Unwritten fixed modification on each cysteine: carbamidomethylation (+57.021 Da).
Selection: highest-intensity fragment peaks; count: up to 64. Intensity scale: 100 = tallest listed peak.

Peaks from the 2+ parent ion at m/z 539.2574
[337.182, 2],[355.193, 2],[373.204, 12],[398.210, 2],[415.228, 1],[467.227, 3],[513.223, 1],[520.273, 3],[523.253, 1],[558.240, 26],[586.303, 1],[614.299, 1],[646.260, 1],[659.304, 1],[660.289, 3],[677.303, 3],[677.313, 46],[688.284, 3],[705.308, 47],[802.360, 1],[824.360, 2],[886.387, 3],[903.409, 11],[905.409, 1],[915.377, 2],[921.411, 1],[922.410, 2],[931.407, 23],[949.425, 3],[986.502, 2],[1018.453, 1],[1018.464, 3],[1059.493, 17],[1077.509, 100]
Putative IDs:
- RPGSCFPEK - 99%
Molecular formula: C46H72N14O14S; Monoisotopic mass: 1076.5073 Da; Precursor error: -6.6 ppm; Matched intensity: 84%; Bond coverage: 7 of 8; From protein: Beta-defensin 2 (Defb2, P82020); Location: 55-63; Measured neutral mass: 1076.500 Da; Residues whose order the peaks leave open: G3-S4
Fragment matches:
  373.204 y3+
  520.273 y4+
  824.360 y7+
  921.411 y8+
  398.210 b4+
  558.240 b5+
  705.308 b6+
  802.360 b7+
  931.407 b8+
  355.193 y3-H2O+
  903.409 y8-H2O+
  688.284 b6-NH3+
  677.313 a6+
  1077.509 prec+
  646.260 internal-PGSCFP

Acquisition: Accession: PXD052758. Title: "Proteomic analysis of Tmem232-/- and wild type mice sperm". The sample comes from Mus musculus. The enzyme used for digestion was trypsin. The instrument was timsTOF Pro. Where isotope peaks gave a fragment's charge, it was converted to its singly charged m/z.